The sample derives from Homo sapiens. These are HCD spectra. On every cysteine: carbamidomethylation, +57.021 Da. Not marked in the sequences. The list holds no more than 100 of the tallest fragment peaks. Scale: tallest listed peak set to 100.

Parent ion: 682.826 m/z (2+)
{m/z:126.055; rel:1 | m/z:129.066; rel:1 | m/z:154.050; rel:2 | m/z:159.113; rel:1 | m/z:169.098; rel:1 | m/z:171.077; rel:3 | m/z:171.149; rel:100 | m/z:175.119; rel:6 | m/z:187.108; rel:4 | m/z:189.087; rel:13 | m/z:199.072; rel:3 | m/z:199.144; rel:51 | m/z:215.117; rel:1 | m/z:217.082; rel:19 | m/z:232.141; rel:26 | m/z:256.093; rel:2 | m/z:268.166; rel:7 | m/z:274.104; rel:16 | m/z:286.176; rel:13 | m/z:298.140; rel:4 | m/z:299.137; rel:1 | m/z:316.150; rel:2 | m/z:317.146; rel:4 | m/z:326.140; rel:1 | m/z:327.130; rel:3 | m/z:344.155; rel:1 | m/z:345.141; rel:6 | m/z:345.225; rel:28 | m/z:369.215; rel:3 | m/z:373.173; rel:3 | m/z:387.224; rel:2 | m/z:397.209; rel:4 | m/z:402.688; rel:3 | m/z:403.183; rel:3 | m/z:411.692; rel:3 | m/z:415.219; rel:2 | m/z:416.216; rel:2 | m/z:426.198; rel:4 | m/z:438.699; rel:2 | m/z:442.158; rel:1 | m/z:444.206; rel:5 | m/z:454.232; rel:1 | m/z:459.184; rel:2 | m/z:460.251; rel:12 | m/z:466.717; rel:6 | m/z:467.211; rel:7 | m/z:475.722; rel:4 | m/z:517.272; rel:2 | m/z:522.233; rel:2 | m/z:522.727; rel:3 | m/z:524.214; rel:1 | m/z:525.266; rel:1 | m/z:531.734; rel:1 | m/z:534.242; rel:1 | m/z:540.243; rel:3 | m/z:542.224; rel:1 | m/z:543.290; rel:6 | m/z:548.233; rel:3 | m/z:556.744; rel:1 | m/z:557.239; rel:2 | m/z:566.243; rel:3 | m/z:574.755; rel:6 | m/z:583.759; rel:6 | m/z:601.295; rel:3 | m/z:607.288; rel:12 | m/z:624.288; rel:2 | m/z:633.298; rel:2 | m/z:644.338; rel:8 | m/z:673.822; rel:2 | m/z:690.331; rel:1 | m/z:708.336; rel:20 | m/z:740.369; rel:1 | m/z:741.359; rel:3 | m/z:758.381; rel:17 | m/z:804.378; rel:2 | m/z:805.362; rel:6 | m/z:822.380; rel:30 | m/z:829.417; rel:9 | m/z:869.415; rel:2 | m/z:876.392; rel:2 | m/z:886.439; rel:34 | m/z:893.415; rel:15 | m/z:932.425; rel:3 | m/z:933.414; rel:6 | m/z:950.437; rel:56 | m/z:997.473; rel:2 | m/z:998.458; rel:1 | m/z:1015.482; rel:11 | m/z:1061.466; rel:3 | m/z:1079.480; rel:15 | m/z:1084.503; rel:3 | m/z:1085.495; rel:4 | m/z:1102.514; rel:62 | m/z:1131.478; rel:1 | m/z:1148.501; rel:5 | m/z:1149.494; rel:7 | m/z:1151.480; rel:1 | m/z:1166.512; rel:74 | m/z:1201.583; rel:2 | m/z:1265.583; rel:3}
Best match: VVSEGANTM[Oxidation]DIGR
Assignment confidence: 99%
Modified residues: oxidation on M9 | Elemental formula: C54H93N17O22S | Matched intensity: 91% | Cleavages seen: 12 of 12
Fragment matches:
129.066: int GA
159.113: int VS-CO
169.098: int VS-H2O
171.149: a2
175.119: y1
187.108: int VS
189.087: int SE-CO
199.072: int SE-H2O
199.144: b2
215.117: y2-NH3
217.082: int SE
232.141: y2
256.093: int SEG-H2O
268.166: b3-H2O
274.104: int SEG
286.176: b3
298.140: int VSE-H2O
316.150: int VSE
344.155: int GANT
345.141: int SEGA
345.225: y3
373.173: int VSEG
387.224: a4
397.209: b4-H2O
402.688: y7-H2O++
403.183: y7-NH3++
411.692: y7++
415.219: b4
438.699: y8-NH3++
454.232: b5-H2O
460.251: y4
466.717: y9-H2O++
467.211: y9-NH3++
475.722: y9++
525.266: b6-H2O
531.734: y10-NH3++
540.243: y10++
543.290: y5-CH4SO
574.755: y11-H2O++
583.759: y11++
601.295: y12-CH4SO++
607.288: y5
624.288: y12-H2O++
633.298: y12++
644.338: y6-CH4SO
673.822: precursor-H2O++
690.331: y6-H2O
708.336: y6
758.381: y7-CH4SO
822.380: y7
829.417: y8-CH4SO
876.392: y8-NH3
886.439: y9-CH4SO
893.415: y8
932.425: y9-H2O
933.414: y9-NH3
950.437: y9
1015.482: y10-CH4SO
1061.466: y10-H2O
1079.480: y10
1102.514: y11-CH4SO
1148.501: y11-H2O
1149.494: y11-NH3
1166.512: y11
1201.583: y12-CH4SO
1265.583: y12